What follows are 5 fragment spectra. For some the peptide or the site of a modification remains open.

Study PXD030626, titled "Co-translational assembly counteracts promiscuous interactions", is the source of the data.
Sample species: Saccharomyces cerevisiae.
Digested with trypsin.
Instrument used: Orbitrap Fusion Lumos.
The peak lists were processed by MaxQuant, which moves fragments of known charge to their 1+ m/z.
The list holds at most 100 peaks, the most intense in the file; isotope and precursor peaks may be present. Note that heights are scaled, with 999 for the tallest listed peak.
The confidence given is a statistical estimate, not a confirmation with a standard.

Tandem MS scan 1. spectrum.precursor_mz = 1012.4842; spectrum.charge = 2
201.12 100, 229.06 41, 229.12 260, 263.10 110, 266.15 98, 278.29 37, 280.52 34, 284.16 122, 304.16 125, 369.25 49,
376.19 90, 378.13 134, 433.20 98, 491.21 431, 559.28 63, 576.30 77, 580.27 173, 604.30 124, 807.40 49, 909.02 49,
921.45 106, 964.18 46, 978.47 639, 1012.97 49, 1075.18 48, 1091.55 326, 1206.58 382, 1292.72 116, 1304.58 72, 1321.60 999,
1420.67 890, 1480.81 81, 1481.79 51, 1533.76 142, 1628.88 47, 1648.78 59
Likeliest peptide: LDFDIVDDIGNQVFEER 99%
Intensity explained: 85%
Cleavages seen: 13 of 16
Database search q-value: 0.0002
Protein's organism: Saccharomyces cerevisiae
Order not shown by the fragments: L1-D2, Q12-V13, E16-R17
Fragment assignments:
ion	m/z
y2+	304.16
y3+	433.20
y4+	580.27
y6+	807.40
y7+	921.45
y8+	978.47
y9+	1091.55
y10+	1206.58
y11+	1321.60
y12+	1420.67
y13+	1533.76
y14+	1648.78
b2+	229.12
b3+	376.19
b4+	491.21
b5+	604.30
y11-NH3+	1304.58
a2+	201.12
a5+	576.30
internal DF	263.10
internal DFD	378.13

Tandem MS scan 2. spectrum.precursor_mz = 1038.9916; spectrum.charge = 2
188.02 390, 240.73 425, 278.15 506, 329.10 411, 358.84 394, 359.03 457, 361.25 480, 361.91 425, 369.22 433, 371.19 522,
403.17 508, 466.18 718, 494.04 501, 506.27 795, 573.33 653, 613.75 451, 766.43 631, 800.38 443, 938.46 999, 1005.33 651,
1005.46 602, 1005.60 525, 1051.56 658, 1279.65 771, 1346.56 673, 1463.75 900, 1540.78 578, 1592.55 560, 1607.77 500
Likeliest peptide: FGNM(ox)ANFDLLGDFLEVMK 90%
Intensity explained: 34%
Cleavages seen: 8 of 17
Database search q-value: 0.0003
Protein's organism: Saccharomyces cerevisiae
Order not shown by the fragments: F1-M4, N6-F7, D8-L9, G11-D12, F13-L14, E15-V16, M17-K18
Fragment assignments:
ion	m/z
y2+	278.15
y4+	506.27
y6+	766.43
y8+	938.46
y9+	1051.56
y11+	1279.65
y13+	1540.78
b4+	466.18

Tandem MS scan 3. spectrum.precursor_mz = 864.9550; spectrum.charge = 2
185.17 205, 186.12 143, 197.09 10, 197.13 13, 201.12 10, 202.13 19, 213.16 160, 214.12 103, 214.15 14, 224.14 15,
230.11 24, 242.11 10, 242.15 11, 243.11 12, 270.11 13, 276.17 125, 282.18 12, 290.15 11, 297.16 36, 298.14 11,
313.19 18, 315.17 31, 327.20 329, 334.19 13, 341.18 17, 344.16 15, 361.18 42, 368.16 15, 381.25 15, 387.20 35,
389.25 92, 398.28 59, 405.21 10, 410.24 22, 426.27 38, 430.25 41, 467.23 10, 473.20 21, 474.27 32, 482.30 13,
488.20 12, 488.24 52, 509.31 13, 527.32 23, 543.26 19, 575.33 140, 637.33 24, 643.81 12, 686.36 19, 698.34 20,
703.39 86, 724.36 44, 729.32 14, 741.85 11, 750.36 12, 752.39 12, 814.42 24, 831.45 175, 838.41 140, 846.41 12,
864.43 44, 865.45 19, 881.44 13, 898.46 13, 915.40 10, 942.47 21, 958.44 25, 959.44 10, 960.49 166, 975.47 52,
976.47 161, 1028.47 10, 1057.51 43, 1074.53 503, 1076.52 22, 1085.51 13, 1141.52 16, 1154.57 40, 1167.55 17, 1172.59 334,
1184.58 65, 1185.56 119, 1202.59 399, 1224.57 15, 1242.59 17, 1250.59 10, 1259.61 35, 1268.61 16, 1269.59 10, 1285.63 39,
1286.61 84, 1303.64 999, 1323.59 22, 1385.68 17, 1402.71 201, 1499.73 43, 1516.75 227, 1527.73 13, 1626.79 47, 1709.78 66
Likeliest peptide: LVNVTQNEQQWITR 99%
Intensity explained: 73%
Cleavages seen: 11 of 13
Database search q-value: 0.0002
Protein's organism: Saccharomyces cerevisiae
Order not shown by the fragments: L1-V2, T13-R14
Fragment assignments:
ion	m/z
y2+	276.17
y3+	389.25
y4+	575.33
y5+	703.39
y6+	831.45
y7+	960.49
y8+	1074.53
y9+	1202.59
y10+	1303.64
y11+	1402.71
y12+	1516.75
b2+	213.16
b3+	327.20
b4+	426.27
b5+	527.32
b8+	898.46
y5-NH3+	686.36
y6-NH3+	814.42
y7-H2O+	942.47
y8-NH3+	1057.51
y9-H2O+	1184.58
y9-NH3+	1185.56
y10-H2O+	1285.63
y10-NH3+	1286.61
y10-NH3++	643.81
y11-NH3+	1385.68
y12-NH3+	1499.73
y12-NH3++	750.36
b5-H2O+	509.31
b7-NH3+	752.39
b8-NH3+	881.44
a2+	185.17
a4+	398.28
internal VN-CO	186.12
internal VT	201.12
internal VN	214.12
internal TQ	230.11
internal QN	243.11
internal NVT-H2O	297.16
internal VNV	313.19
internal NVT	315.17
internal TQN	344.16
internal TQNE	473.20

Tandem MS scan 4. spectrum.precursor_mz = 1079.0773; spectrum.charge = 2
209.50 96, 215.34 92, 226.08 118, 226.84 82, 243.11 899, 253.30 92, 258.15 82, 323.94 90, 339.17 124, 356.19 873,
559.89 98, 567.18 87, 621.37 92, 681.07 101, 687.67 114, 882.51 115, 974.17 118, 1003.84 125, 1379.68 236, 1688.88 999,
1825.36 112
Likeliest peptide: NQLLPVISMLLQLDSTDEK 60%
Fragment assignments:
ion	m/z
y12+	1379.68
y15+	1688.88
b2+	243.11
b3+	356.19
y2-H2O+	258.15
b2-NH3+	226.08
b3-NH3+	339.17

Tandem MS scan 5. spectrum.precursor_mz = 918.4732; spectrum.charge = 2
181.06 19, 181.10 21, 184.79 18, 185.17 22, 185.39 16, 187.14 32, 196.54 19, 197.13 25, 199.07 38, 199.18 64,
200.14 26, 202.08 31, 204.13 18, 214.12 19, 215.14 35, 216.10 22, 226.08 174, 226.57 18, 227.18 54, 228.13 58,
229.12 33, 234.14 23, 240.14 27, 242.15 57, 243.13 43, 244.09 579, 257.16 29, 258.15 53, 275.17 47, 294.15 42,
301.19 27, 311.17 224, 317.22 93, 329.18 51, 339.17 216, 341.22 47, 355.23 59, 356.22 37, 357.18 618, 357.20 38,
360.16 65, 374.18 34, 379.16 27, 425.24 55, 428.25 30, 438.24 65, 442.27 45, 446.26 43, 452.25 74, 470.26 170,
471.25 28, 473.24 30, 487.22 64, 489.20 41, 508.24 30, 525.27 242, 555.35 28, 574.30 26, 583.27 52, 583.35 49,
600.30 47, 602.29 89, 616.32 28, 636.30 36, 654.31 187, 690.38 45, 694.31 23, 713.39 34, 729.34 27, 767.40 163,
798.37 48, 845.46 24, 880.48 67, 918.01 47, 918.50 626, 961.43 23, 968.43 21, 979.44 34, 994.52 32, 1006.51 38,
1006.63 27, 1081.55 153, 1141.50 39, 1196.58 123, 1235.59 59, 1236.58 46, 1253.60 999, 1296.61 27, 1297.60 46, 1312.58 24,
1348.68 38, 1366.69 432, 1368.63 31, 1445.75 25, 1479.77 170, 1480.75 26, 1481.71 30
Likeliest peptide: ENILIGDSNIIESYQK 99%
Intensity explained: 66%
Cleavages seen: 13 of 15
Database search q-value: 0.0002
Protein's organism: Saccharomyces cerevisiae
Order not shown by the fragments: E1-N2, Q15-K16
Fragment assignments:
ion	m/z
y2+	275.17
y3+	438.24
y4+	525.27
y5+	654.31
y6+	767.40
y7+	880.48
y8+	994.52
y9+	1081.55
y10+	1196.58
y11+	1253.60
y12+	1366.69
y13+	1479.77
b2+	244.09
b3+	357.18
b4+	470.26
b5+	583.35
y2-H2O+	257.16
y2-NH3+	258.15
y4-NH3+	508.24
y5-H2O+	636.30
y11-H2O+	1235.59
y11-NH3+	1236.58
y12-H2O+	1348.68
b2-H2O+	226.08
b3-H2O+	339.17
b4-H2O+	452.25
a2+	216.10
a3+	329.18
a4+	442.27
a5+	555.35
internal IL-CO	199.18
internal NI-CO	200.14
internal SN	202.08
internal IE-CO	215.14
internal IL	227.18
internal NI	228.13
internal IE	243.13
internal NIL	341.22
internal IIE	356.22
internal SYQ	379.16
internal SNII	428.25